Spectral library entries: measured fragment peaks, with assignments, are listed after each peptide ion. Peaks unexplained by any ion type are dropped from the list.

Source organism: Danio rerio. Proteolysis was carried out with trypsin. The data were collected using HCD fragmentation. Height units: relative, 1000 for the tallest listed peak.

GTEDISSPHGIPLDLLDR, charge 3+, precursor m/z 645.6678
(841.479,1000) (y7+)
(1011.585,471) (y9+)
(623.353,246) (y11++)
(175.119,191) (y1+)
(574.825,186) (y10++)
(710.381,180) (y13++)
(516.315,178) (y4+)
(824.448,160) (y15++)
(159.077,146) (b2+)
(631.344,138) (y5+)
(245.078,136) (int(ED))
(766.930,132) (y14++)
(421.244,130) (y7++)
(888.966,113) (y16++)
(1245.701,112) (y11+)
(614.348,111) (y11-H2O++)
(235.120,110) (int(PH))
(405.227,103) (int(PHGI))
(1148.647,98) (y10+)
(201.124,89) (int(IS))
(954.562,82) (y8+)
(270.110,78) (b3-H2O+)
(482.214,77) (b10-H2O++)
(229.119,75) (int(DI))
(403.147,68) (b4+)
(879.953,68) (y16-H2O++)
(292.142,63) (int(PHG))
Confidence: confident, 99%

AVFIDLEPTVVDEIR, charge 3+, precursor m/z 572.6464
(631.342,1000) (y5+)
(928.511,993) (y8+)
(171.113,584) (b2+)
(730.410,563) (y6+)
(532.273,558) (y4+)
(376.188,503) (int(FID))
(233.165,444) (int(FI-CO))
(831.458,426) (y7+)
(910.501,405) (y8-H2O+)
(288.204,360) (y2+)
(417.246,315) (y3+)
(201.124,304) (int(TV))
(229.119,280) (int(ID))
(464.759,239) (y8++)
(318.182,207) (b3+)
(175.119,180) (y1+)
(199.108,160) (int(PT))
(358.161,156) (int(DLE))
(546.293,145) (b5+)
(181.097,141) (int(PT-H2O))
(1285.665,139) (y11+)
(261.160,133) (int(FI))
(1039.544,109) (y9-H2O+)
(1057.557,102) (y9+)
(342.203,82) (int(IDL))
(243.134,80) (int(LE))
(280.166,79) (int(PTV-H2O))
(298.177,70) (int(PTV))
(788.419,70) (b7+)
(712.404,65) (y6-H2O+)
(1267.658,62) (y11-H2O+)
Confidence: confident, 99%

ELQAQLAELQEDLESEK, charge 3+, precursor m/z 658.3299
(849.385,1000) (y7+)
(353.183,812) (b3-H2O+)
(960.419,617) (y8-NH3+)
(363.188,604) (y3+)
(720.343,598) (y6+)
(977.444,584) (y8+)
(424.219,540) (b4-H2O+)
(215.139,477) (a2+)
(242.150,410) (int(LQ))
(1090.528,396) (y9+)
(492.231,380) (y4+)
(605.316,345) (y5+)
(225.124,330) (b2-H2O+)
(683.376,312) (b6+)
(371.193,312) (b3+)
(665.365,307) (b6-H2O+)
(552.279,288) (b5-H2O+)
(201.087,280) (int(AE))
(480.221,261) (y8-H2O++)
(200.103,254) (int(QA))
(243.134,231) (b2+)
(442.228,230) (b4+)
(328.164,225) (int(QAQ))
(314.171,218) (int(LAE))
(831.376,209) (y7-H2O+)
(754.414,186) (b7+)
(959.437,182) (y8-H2O+)
(313.188,180) (int(LQA))
Confidence: confident, 99%

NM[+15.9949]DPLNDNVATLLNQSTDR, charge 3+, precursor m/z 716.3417
(720.329,1000) (y6+)
(833.413,903) (y7+)
(1047.545,692) (y9+)
(1118.583,618) (y10+)
(930.364,496) (b8+)
(946.497,363) (y8+)
(175.119,335) (y1+)
(478.227,265) (y4+)
(587.251,244) (b5+)
(262.086,237) (b2+)
(377.113,214) (b3+)
(606.285,208) (y5+)
(816.320,174) (b7+)
(701.294,163) (b6+)
(913.339,153) (b8-NH3+)
(230.078,149) (int(ND))
(703.302,132) (y6-NH3+)
(1183.507,119) (b11-H2O+)
(187.145,117) (int(TL-CO))
(440.215,113) (int(DPLN))
(1029.427,106) (b9+)
(554.258,100) (int(PLNDN))
(474.166,91) (b4+)
(653.327,82) (int(PLNDNV))
(391.195,75) (y3+)
(589.258,73) (y5-NH3+)
(215.139,72) (int(TL))
(344.121,69) (int(NDN))
(1012.404,63) (b9-NH3+)
Confidence: confident, 99%